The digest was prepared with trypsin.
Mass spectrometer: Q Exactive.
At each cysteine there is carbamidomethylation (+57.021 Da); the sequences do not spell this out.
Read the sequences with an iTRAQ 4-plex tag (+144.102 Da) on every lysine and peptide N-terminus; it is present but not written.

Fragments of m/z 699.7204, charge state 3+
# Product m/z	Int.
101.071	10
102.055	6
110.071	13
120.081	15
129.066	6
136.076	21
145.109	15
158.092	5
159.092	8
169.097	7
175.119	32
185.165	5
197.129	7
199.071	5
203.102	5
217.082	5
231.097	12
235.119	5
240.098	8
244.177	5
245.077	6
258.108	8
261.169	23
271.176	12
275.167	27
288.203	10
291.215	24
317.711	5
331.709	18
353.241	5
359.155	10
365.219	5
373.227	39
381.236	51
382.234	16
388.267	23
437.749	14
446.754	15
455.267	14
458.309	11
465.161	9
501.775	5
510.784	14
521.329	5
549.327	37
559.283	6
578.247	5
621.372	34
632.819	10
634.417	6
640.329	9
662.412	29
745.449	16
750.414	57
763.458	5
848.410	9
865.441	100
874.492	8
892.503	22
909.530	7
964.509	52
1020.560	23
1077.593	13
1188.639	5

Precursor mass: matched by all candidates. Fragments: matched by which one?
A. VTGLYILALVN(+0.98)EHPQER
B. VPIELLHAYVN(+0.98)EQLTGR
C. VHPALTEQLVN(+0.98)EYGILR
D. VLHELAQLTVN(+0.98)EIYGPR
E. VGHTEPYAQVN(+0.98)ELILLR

Choose C, VHPALTEQLVN(+0.98)EYGILR. In terms of matched b and y ions, the counts are 2 for A, 2 for B, 20 for C, 2 for D and 3 for E.

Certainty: confident
Annotation: y7 865.44 | y6 750.41 | y8 964.51 | b2 381.24 | b6-H2O(2+) 373.23 | b4 549.33 | y5 621.37 | y1 175.12 | b5 662.41 | b4(2+) 275.17 | b8 1020.56 | b7 892.50 | Y immonium 136.08 | b5(2+) 331.71 | b6(2+) 382.23 | b6-H2O 745.45 | tag ion 145.11 | b7(2+) 446.75 | b8(2+) 510.78 | b7-H2O(2+) 437.75 | y9 1077.59 | H immonium 110.07 | y2-NH3 271.18 | TE internal 231.10 | y4 458.31 | TEQ internal 359.16 | Q immonium 101.07 | y2 288.20 | N(+0.98)EYG internal 465.16 | y7-NH3 848.41 | PALTEQ internal 640.33 | EQ-H2O internal 240.10 | EQ internal 258.11 | b7-H2O 874.49 | PA internal 169.10 | a5 634.42 | E immonium 102.06 | N(+0.98)E internal 245.08 | y1-NH3 158.09 | b8-H2O(2+) 501.78 | N(+0.98)E-CO internal 217.08 | TE-CO internal 203.10 | HP internal 235.12 | b1 244.18 | a4 521.33 | a2 353.24 | b6 763.46